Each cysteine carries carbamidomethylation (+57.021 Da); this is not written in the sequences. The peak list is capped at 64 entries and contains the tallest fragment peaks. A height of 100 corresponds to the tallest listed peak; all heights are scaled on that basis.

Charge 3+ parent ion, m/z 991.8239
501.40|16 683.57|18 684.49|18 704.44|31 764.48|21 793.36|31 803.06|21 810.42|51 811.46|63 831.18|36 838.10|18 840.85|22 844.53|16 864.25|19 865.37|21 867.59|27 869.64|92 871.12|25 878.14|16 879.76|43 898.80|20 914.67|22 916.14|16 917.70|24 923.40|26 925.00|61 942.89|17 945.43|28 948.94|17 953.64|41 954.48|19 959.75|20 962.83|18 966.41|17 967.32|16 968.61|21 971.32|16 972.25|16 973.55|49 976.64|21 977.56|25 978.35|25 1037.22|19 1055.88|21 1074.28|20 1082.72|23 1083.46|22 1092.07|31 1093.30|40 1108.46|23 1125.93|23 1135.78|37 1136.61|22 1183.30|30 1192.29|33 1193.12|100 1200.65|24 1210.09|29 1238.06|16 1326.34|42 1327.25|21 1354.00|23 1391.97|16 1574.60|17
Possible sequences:
1. LSFDKLSSVFLSNTNHEEDQPCHLR (confidence 0.90)
Modified residues: only the fixed ones
Calculated monoisotopic mass: 2972.4087 Da
Matched intensity: 15%
Bond coverage: 5 of 24
Peak annotations:
- 810.42: y6
- 1092.07: y18++
- 1135.78: y19++
- 1192.29: y20++
- 704.44: b6
- 977.56: b9
- 1082.72: b19++
- 793.36: y6-NH3

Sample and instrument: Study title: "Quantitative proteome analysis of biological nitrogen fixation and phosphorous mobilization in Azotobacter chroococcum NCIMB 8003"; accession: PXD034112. Sample details: organism: Azotobacter chroococcum; strain: NCIMB 8003; material: cells. Proteins were subjected to digestion with trypsin. Instrument used: Orbitrap Fusion. Fragmentation used: CID. Expect fragment mass errors of up to 0.5 m/z.